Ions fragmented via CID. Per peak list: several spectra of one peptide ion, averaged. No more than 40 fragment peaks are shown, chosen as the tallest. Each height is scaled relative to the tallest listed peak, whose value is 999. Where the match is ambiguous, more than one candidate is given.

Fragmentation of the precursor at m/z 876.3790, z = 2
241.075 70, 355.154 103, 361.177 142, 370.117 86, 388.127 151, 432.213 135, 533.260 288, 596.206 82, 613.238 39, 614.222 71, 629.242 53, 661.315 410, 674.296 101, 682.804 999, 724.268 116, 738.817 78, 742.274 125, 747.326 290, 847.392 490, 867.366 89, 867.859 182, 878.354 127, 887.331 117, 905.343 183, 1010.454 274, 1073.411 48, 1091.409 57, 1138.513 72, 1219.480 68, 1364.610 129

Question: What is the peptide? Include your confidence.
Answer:
1) EEEPEQYWQTAGER (confident, 99%)

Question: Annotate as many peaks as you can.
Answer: b_2-H2O = 241.075; PEQ internal = 355.154; y_3 = 361.177; b_3-H2O = 370.117; b_3 = 388.127; y_4 = 432.213; y_5 = 533.260; b_5-H2O = 596.206; b_5 = 614.222; y_6 = 661.315; y_11-NH3 2+ = 674.296; y_11 2+ = 682.804; b_6-H2O = 724.268; y_12-NH3 2+ = 738.817; b_6 = 742.274; y_12 2+ = 747.326; y_7 = 847.392; p-H2O 2+ = 867.366; p-NH3 2+ = 867.859; b_7-H2O = 887.331; b_7 = 905.343; y_8 = 1010.454; b_8-H2O = 1073.411; b_8 = 1091.409; y_9 = 1138.513; b_9 = 1219.480; y_11 = 1364.610

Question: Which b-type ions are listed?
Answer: b3, b5, b6, b7, b8 and b9.

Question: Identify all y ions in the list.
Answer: y3, y4, y5, y6, y7, y8, y9, y11 and y12.